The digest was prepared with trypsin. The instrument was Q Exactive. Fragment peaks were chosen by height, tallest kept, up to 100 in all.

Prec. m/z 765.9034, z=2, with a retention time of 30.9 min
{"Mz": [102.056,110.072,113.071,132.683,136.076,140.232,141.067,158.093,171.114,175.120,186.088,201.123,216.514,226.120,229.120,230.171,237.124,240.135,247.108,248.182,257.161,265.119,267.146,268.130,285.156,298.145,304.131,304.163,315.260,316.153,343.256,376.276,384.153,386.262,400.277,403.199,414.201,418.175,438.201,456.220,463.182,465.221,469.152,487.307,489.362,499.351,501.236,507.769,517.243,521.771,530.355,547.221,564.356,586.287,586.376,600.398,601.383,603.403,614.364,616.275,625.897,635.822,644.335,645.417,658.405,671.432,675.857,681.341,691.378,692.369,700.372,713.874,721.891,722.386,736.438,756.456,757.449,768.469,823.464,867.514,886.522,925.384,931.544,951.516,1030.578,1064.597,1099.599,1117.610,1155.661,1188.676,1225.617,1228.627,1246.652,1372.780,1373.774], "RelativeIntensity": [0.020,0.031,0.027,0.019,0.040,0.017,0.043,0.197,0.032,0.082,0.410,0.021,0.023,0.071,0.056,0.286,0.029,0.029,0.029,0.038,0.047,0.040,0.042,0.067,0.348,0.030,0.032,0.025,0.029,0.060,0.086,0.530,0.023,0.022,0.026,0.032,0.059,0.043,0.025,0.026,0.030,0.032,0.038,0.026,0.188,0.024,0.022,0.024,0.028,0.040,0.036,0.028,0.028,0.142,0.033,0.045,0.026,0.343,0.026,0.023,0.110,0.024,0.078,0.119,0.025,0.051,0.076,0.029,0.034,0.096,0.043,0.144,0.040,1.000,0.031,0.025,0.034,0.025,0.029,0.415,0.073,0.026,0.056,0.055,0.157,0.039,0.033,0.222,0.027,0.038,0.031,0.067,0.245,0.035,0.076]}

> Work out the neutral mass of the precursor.
It comes to 1529.792 Da, via (m/z − 1.00728) × 2.

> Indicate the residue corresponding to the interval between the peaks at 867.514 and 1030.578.
With a residue mass of 163.063, tyrosine (Y) matches the gap of 163.064.

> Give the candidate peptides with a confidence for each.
{"NAVESYTYNIK[TMT6plex]": "99%"}

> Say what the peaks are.
376.276 is y1, 867.514 is y5, 186.088 is b2, 285.156 is b3, 603.403 is y3, 230.171 is whole tag, 1246.652 is y8, 1117.610 is y7, 158.093 is a2, 489.362 is y2, 1030.578 is y6, 268.130 is b3-NH3, 316.153 is int VES, 414.201 is b4, 229.120 is int VE, 257.161 is a3, 700.372 is y10-NH3++, 267.146 is b3-H2O, 265.119 is int YT, 136.076 is Y immonium, 1099.599 is y7-H2O, 586.376 is y3-NH3, 171.114 is int AV, 247.108 is int YT-H2O, 237.124 is int YT-CO, 501.236 is b5, 201.123 is int VE-CO, 102.056 is E immonium